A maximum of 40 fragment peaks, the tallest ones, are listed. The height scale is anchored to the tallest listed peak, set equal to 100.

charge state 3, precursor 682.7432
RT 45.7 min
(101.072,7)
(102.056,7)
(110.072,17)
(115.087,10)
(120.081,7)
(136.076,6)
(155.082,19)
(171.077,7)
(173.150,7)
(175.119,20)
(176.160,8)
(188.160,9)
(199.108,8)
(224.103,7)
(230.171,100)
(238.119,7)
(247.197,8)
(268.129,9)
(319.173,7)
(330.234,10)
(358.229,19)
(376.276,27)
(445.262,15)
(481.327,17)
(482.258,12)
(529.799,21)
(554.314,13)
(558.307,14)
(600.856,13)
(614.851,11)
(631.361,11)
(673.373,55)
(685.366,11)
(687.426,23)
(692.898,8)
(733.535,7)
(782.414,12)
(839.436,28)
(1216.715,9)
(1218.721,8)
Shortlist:
1) (+229.16)-QSLDPTVDEVK(+229.16)K(+229.16), probability 99%
PTMs: a TMT 6/10/11-plex tag on the N-terminus, a TMT 6/10/11-plex tag on K11 and a TMT 6/10/11-plex tag on K12; Monoisotopic mass: 2045.1977 Da; Precursor error: +4.9 ppm; Intensity explained: 47%; Measured neutral mass: 2045.208 Da
Identified fragments:
* 101.072 = immonium Q
* 102.056 = immonium E
* 230.171 = whole tag
* 330.234 = a1
* 358.229 = b1
* 376.276 = y1
* 445.262 = b2
* 481.327 = y4^2
* 673.373 = b4
* 687.426 = y8^2
* 733.535 = y2

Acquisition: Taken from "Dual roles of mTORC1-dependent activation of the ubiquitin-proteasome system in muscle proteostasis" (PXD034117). Sample source (organism): Mus musculus. Sample details: material: skeletal muscle. The digestion used trypsin. Spectrometer: Q Exactive HF.